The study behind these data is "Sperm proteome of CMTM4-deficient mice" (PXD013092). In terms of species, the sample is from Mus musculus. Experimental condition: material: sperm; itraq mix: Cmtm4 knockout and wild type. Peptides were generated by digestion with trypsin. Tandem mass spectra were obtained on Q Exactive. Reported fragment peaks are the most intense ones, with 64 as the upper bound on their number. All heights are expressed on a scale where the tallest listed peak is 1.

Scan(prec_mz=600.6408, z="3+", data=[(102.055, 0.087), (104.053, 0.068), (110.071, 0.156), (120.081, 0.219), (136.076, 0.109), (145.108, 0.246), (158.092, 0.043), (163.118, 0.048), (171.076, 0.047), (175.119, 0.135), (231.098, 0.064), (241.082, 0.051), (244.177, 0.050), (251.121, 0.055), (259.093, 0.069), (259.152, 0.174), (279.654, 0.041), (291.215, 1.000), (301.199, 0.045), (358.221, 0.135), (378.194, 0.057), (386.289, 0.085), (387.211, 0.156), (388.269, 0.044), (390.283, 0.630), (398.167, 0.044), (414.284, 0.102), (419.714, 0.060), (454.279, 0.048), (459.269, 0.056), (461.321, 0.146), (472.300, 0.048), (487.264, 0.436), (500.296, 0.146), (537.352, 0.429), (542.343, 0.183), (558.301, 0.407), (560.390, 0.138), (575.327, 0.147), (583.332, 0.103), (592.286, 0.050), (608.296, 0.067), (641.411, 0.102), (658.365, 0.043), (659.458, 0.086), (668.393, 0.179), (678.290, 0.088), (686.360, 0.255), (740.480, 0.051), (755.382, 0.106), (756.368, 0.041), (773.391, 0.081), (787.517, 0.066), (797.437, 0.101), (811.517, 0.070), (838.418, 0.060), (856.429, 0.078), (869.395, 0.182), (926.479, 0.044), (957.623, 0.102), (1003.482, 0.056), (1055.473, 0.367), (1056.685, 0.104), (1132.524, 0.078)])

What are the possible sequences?
[+144.1021]-NVEAQSTEEMFVK[+144.1021] (almost certain)

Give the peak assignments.
imm(E) (102.055), imm(M) (104.053), imm(F) (120.081), tag ion (145.108), int TE (231.098), int EE-H2O (241.082), int EE (259.093), b1 (259.152), y1 (291.215), b2 (358.221), y2 (390.283), a3 (459.269), b3 (487.264), y3 (537.352), b4 (558.301), a5 (658.365), y4 (668.393), b5 (686.360), b6-H2O (755.382), b6-NH3 (756.368), b6 (773.391), y5 (797.437), b7-H2O (856.429), y6 (926.479), b8 (1003.482), b9 (1132.524)

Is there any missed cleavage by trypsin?
It has none.

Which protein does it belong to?
Leukocyte surface antigen CD47 (Cd47, Q61735), residues 45 to 57.

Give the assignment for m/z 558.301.
At m/z 558.301: b4, corresponding to the first 4 residues (NVEA), charge 1+.